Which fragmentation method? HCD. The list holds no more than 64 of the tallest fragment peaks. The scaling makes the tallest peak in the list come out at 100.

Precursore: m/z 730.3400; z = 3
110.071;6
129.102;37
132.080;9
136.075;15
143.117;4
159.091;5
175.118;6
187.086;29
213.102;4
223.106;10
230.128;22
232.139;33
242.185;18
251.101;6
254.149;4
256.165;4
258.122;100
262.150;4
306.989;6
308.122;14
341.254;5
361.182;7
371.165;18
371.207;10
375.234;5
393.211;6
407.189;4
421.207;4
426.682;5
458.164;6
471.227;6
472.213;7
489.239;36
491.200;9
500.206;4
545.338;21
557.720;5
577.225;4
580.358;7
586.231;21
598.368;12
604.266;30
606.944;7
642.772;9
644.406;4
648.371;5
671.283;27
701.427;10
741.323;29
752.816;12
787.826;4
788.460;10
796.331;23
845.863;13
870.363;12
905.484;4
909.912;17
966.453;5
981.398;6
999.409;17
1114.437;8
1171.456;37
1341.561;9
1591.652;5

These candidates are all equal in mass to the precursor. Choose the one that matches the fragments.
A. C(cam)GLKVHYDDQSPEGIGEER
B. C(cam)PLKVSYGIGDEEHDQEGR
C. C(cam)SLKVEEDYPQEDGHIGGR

B (C(cam)PLKVSYGIGDEEHDQEGR).

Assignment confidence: high
Fragment assignments:
mz,ion
175.118,y1
232.139,y2
361.182,y3
489.239,y4
604.266,y5
741.323,y6
371.165,y6++
870.363,y7
999.409,y8
500.206,y8++
1114.437,y9
557.720,y9++
1171.456,y10
586.231,y10++
642.772,y11++
1341.561,y12
671.283,y12++
752.816,y13++
1591.652,y14
796.331,y14++
845.863,y15++
909.912,y16++
606.944,y16+++
966.453,y17++
471.227,y4-H2O
472.213,y4-NH3
426.682,y7-H2O++
981.398,y8-H2O
491.200,y8-H2O++
577.225,y10-H2O++
223.106,internal SY-CO
242.185,internal LK
251.101,internal SY
308.122,internal SYG
341.254,internal LKV
407.189,internal VSYG
421.207,internal SYGI
110.071,imm. H
136.075,imm. Y